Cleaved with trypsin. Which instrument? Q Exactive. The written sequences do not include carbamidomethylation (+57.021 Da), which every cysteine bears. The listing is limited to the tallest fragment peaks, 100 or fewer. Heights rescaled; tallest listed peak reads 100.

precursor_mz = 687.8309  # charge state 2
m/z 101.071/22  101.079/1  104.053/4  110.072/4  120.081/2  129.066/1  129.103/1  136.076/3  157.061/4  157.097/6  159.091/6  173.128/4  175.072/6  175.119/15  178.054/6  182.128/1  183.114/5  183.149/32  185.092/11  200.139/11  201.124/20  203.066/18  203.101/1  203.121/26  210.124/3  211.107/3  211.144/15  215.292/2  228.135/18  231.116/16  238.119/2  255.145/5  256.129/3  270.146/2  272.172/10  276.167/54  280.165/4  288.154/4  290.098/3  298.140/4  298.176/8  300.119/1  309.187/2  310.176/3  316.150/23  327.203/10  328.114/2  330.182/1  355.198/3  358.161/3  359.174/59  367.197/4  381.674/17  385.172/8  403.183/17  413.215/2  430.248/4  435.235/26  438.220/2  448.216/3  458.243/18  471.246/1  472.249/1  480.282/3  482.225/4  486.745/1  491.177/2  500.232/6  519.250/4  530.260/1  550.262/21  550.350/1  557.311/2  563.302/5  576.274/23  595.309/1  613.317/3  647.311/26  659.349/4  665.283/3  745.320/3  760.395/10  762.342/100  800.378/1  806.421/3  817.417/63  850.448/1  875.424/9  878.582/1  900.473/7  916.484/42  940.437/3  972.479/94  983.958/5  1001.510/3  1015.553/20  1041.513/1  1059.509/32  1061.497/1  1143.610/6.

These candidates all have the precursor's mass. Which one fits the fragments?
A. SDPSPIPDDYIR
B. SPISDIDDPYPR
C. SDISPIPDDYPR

Answer: C
The b and y ion matches total 3 for A, 13 for B and 18 for C.

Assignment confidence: secure
Fragment annotation: 136.076 imm. Y | 157.097 internal SP-CO | 173.128 internal IS-CO | 175.072 a2 | 175.119 y1 | 183.114 internal IS-H2O | 183.149 internal PI-CO | 185.092 internal SP | 201.124 internal IS | 203.066 b2 | 211.144 internal PI | 255.145 y2-NH3 | 272.172 y2 | 280.165 internal ISP-H2O | 288.154 a3 | 298.140 b3-H2O | 298.176 internal ISP | 316.150 b3 | 328.114 internal PDD | 381.674 y6++ | 385.172 b4-H2O | 403.183 b4 | 435.235 y3 | 438.220 y7++ | 482.225 b5-H2O | 486.745 y8++ | 491.177 internal PDDY | 500.232 b5 | 530.260 y9++ | 550.262 y4 | 595.309 b6-H2O | 613.317 b6 | 665.283 y5 | 745.320 y6-NH3 | 762.342 y6 | 875.424 y7 | 972.479 y8 | 1059.509 y9
Probably mixed in: MVQVVGLAGAGDTR/2 at m/z 687.36, with 231.116 b2 | 276.167 y2 | 359.174 b3 | 448.216 y4 | 458.243 b4 | 519.250 y5 | 557.311 b5 | 576.274 y6 | 647.311 y7 | 760.395 y8 | 817.417 y9 | 916.484 y10 | 1015.553 y11 | 1143.610 y12